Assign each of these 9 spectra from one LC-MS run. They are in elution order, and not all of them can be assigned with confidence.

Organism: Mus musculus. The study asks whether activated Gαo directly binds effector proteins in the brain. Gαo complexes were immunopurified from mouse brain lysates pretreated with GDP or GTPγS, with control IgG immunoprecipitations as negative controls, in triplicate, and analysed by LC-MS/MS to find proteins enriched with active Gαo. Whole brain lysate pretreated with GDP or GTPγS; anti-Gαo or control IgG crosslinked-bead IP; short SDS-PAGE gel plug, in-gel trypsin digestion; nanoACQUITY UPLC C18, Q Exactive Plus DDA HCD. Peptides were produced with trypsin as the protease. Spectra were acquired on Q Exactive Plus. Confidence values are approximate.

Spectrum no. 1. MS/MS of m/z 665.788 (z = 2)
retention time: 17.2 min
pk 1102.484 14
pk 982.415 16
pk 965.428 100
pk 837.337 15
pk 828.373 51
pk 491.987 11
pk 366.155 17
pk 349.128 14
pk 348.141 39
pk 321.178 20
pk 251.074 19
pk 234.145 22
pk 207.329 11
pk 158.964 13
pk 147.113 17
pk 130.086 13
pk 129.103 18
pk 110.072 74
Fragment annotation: {"147.113": "y1 +K", "234.145": "y2 +S", "321.178": "y3 +S", "828.373": "y7", "965.428": "y8 +H", "1102.484": "y9 +H", "366.155": "b3 +NNH", "129.103": "y1-H2O", "130.086": "y1-NH3", "348.141": "b3-H2O", "349.128": "b3-NH3", "110.072": "imm H"}
Top candidate: NNHHEENISSK, carrying a sodium ion in place of a proton (+21.982 Da) at an undetermined site
Est. probability: 90%
Protein match: Spectrin alpha chain, non-erythrocytic 1 (Sptan1, P16546); Residues: 1940-1950; Species: Mus musculus

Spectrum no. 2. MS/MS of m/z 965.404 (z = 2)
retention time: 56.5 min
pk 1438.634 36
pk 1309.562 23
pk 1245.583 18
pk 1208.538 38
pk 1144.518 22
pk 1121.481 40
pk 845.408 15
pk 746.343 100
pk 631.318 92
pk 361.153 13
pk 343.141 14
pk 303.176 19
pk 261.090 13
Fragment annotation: {"303.176": "y2 +QR", "631.318": "y6", "746.343": "y7 +N[+0.9840]", "845.408": "y8 +V", "1121.481": "y10 +EM[+15.9949]", "1208.538": "y11 +S", "1309.562": "y12 +T", "1438.634": "y13 +E", "361.153": "b4", "1144.518": "y11-CH4SO", "343.141": "b4-H2O", "261.090": "internal-ME"}
Top candidate: MAGTMETSEM[+15.9949]VN[+0.9840]GAAEQR
Est. probability: 98%
Protein match: Spectrin beta chain, non-erythrocytic 1 (Sptbn1, Q62261); Residues: 2140-2157; Species: Mus musculus; Stretches of unproven order: M1-T4, E9-M10, G13-E16, Q17-R18

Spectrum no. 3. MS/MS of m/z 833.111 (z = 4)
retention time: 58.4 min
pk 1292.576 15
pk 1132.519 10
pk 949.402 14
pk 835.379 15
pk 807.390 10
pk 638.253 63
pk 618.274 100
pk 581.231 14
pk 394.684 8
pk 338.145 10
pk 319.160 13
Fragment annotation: {"319.160": "y3 +GDK", "618.274": "y6 +PSD", "1132.519": "y12", "338.145": "b3 +HAE", "581.231": "b5 +QN[+0.9840]", "638.253": "b6 +G", "949.402": "b9 +PVD"}
Top candidate: HAEQN[+0.9840]GPVDGQGDNPGSQAAEHGADTAVPSDGDK
Est. probability: 55%
Could also be: anything else - 45%

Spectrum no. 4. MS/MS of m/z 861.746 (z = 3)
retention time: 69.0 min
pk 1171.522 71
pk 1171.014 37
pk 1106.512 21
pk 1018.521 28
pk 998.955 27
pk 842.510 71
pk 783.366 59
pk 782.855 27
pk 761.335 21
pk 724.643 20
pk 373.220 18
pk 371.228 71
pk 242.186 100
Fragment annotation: {"1106.512": "y19^2", "1171.014": "y20^2 +E", "242.186": "b2 +IK", "371.228": "b3 +E", "1171.522": "y20^2 13C"}
Top candidate: IKEVTEEVANKVSC[+57.0215]AMTDEIC[+57.0215]R selected as M+1
Est. probability: 30%
Could also be: anything else - 70%

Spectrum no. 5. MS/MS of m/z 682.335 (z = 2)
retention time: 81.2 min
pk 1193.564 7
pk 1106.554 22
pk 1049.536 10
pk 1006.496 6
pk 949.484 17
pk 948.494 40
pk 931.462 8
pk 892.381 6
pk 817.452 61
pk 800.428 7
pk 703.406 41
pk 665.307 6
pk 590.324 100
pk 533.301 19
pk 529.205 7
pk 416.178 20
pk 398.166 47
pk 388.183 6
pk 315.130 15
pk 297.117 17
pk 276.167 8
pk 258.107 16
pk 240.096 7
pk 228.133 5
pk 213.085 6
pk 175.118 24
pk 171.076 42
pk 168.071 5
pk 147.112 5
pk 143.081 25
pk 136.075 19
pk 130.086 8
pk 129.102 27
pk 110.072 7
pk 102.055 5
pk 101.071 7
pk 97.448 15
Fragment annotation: {"175.118": "y1 +R", "276.167": "y2 +T", "533.301": "y5 +GSL", "590.324": "y6 +G", "703.406": "y7 +L", "817.452": "y8 +N", "948.494": "y9 +M", "1049.536": "y10 +T", "1106.554": "y11 +G", "171.076": "b2 +[+26.0157]-SG", "258.107": "b3 +S", "315.130": "b4 +G", "416.178": "b5 +T", "800.428": "y8-NH3", "931.462": "y9-NH3", "240.096": "b3-H2O", "297.117": "b4-H2O", "398.166": "b5-H2O", "529.205": "b6-H2O", "143.081": "a2", "388.183": "a5", "228.133": "internal-NL"}
Top candidate: [+26.0157]-SGSGTMNLGGSLTR
Est. probability: 90%
Protein match: F-actin-capping protein subunit beta (Capzb, P47757); Residues: 182-195; Species: Mus musculus; Stretches of unproven order: S1-G2, G10-L12

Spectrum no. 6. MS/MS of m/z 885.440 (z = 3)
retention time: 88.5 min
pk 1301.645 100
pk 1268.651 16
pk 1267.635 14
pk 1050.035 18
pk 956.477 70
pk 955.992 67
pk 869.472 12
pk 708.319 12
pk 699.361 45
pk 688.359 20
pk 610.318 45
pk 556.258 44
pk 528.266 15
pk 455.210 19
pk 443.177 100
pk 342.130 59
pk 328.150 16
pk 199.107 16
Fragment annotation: {"688.359": "y6", "1301.645": "y11", "955.992": "y17^2", "1050.035": "y19^2 +ST", "199.107": "b2 +TP", "328.150": "b3 +E", "443.177": "b4 +D", "556.258": "b5 +I", "528.266": "a5", "342.130": "internal-PED", "455.210": "internal-PEDI", "610.318": "internal-PPEGTK"}
Top candidate: TPEDISTPPEGTKPC[+71.0371]LQTPVTSER
Est. probability: 35%
Could also be: anything else - 65%

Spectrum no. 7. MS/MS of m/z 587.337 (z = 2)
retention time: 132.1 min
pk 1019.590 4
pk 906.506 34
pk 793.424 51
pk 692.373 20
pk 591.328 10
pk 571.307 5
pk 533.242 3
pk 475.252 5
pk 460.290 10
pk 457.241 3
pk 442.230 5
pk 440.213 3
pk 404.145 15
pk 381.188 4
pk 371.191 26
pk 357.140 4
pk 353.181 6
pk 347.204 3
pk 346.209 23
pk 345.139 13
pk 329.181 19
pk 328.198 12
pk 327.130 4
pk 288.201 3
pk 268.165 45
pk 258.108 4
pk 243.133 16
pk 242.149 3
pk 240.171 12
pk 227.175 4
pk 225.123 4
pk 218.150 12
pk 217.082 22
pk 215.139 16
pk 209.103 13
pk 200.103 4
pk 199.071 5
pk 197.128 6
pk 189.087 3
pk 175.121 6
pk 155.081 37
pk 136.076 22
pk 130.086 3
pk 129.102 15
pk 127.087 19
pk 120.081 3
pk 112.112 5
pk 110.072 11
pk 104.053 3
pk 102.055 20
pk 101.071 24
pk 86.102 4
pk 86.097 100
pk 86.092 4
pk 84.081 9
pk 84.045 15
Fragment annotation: {"175.121": "y1 +R", "347.204": "y3 +AT", "460.290": "y4 +L", "591.328": "y5 +M", "692.373": "y6 +T", "793.424": "y7 +T", "906.506": "y8 +L", "1019.590": "y9 +I", "84.045": "b1 +[+26.0157]-G", "155.081": "b2 +A", "268.165": "b3 +I", "127.087": "a2", "240.171": "a3", "197.128": "internal-LT-H2O", "215.139": "internal-LT", "227.175": "internal-IL", "86.097": "imm L/I", "104.053": "imm M"}
Top candidate: [+26.0157]-GAILTTMLATR
Est. probability: 85%
Could also be: anything else - 15%
Stretches of unproven order: A9-T10

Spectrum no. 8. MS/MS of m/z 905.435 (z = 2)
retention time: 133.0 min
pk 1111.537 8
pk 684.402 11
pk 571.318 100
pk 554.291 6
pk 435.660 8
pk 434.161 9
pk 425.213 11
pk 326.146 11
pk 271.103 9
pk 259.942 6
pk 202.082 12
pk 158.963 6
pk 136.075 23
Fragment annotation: no assignments
Top candidate: unassigned

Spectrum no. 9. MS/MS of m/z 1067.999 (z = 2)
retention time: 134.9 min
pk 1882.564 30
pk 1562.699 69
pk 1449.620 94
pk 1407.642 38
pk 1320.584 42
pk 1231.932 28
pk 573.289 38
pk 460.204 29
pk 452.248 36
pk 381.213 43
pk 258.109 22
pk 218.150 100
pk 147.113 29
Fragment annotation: {"147.113": "y1 +K", "218.150": "y2 +A", "381.213": "y3 +Y", "452.248": "y4 +A", "1320.584": "y12", "1449.620": "y13 +E", "1562.699": "y14 +I", "460.204": "b4", "573.289": "b5 +L", "1407.642": "b13", "258.109": "internal-EQ"}
Top candidate: TTEQLIEAVNNGDFEAYAK with a sodium ion in place of a proton (+21.982 Da); the site is not settled
Est. probability: 90%
Protein match: Calcium/calmodulin-dependent protein kinase type II subunit beta (Camk2b, P28652); Residues: 417-435; Species: Mus musculus